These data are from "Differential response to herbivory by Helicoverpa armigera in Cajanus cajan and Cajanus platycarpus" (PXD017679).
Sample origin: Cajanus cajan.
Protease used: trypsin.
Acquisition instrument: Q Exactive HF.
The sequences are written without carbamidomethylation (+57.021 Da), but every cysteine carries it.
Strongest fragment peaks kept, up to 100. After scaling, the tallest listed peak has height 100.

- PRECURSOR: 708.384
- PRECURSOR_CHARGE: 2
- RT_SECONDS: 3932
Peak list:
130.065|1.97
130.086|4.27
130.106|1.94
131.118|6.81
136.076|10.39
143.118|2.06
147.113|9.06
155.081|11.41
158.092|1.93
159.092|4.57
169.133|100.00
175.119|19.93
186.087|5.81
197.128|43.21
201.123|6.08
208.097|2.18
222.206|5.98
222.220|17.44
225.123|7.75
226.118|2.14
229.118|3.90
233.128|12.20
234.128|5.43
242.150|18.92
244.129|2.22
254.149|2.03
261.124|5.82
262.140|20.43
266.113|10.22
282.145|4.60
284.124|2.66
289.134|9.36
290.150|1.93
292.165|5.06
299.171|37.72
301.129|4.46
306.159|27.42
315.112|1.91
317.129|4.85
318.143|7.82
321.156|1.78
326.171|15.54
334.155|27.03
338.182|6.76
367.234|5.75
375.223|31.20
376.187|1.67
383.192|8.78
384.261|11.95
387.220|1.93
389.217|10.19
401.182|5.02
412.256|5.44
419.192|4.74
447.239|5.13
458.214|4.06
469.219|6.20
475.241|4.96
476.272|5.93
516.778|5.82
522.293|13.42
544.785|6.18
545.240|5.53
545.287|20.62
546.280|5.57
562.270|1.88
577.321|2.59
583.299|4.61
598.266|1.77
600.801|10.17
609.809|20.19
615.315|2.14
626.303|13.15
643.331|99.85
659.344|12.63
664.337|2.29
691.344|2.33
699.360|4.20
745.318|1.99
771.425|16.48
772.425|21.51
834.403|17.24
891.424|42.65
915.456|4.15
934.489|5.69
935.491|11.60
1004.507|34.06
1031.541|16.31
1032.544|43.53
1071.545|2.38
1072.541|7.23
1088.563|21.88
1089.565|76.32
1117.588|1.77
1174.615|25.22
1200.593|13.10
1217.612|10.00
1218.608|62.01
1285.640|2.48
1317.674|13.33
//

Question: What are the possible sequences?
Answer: IQGIIGPCTSLEK, firm, 99%

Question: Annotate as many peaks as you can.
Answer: 130.086 y1-NH3, 147.113 y1, 225.123 b2-NH3, 242.150 b2, 282.145 b3-NH3, 299.171 b3, 315.112 internal GPC, 384.261 a4, 412.256 b4, 476.272 y4, 577.321 y5, 643.331 y12-NH3++, 834.403 y7, 891.424 y8, 1004.507 y9, 1117.588 y10, 1174.615 y11, 1285.640 y12-NH3

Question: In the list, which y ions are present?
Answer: y1, y4, y5, y7, y8, y9, y10 and y11.